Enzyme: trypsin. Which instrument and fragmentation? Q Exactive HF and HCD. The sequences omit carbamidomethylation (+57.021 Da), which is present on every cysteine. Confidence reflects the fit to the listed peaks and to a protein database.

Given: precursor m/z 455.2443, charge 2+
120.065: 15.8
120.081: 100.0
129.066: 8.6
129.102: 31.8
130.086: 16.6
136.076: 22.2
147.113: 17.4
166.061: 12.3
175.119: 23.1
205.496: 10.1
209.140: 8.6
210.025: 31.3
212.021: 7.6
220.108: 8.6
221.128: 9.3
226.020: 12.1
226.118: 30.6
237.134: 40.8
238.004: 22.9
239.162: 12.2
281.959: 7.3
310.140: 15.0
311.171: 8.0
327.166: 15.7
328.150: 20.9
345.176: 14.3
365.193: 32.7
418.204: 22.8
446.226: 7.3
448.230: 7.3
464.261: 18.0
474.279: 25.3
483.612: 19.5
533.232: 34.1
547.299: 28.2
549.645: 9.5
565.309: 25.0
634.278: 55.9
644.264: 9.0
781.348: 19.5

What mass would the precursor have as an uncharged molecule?
908.474 Da; that is (m/z − 1.00728) times 2.

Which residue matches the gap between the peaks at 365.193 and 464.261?
Gap of 99.068 observed, consistent with residue mass 99.068 for valine (V).

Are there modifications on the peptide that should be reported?
No.

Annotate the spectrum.
120.07 [y1], 209.14 [a2], 237.13 [b2], 327.17 [y3-H2O], 328.15 [y3-NH3], 345.18 [y3], 365.19 [b3], 446.23 [y4], 464.26 [b4], 547.30 [b5-H2O], 565.31 [b5]

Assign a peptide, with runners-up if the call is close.
#1 VHQVTPQT, very strong, 99%